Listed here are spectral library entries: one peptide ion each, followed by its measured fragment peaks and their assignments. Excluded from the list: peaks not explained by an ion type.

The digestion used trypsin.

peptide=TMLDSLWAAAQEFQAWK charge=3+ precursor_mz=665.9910
120.084 [83] = immonium F
143.085 [107] = int(AA)
147.118 [83] = y1
205.103 [264] = a2
229.117 [119] = int(LD)
233.096 [268] = b2
276.135 [155] = int(FQ)
316.159 [215] = y2-NH3
329.160 [124] = int(WAA)
333.196 [403] = y2
387.190 [130] = y3-NH3
404.233 [311] = y3
405.182 [137] = int(QEF)
502.239 [96] = int(DSLW)
515.258 [166] = y4-NH3
530.249 [183] = b5-H2O
532.289 [233] = y4
548.237 [113] = b5
643.307 [191] = b6-H2O
661.327 [208] = b6
668.350 [166] = y11 2+
679.365 [528] = y5
808.402 [999] = y6
817.383 [117] = y14-NH3 2+
847.412 [253] = b7
900.431 [166] = b8-H2O
918.448 [723] = b8
919.422 [273] = y7-NH3
936.457 [683] = y7
989.491 [351] = b9
1007.484 [721] = y8
1061.519 [107] = y9-NH3
1078.528 [441] = y9
1149.561 [419] = y10
1335.618 [84] = y11
Match probability: 99%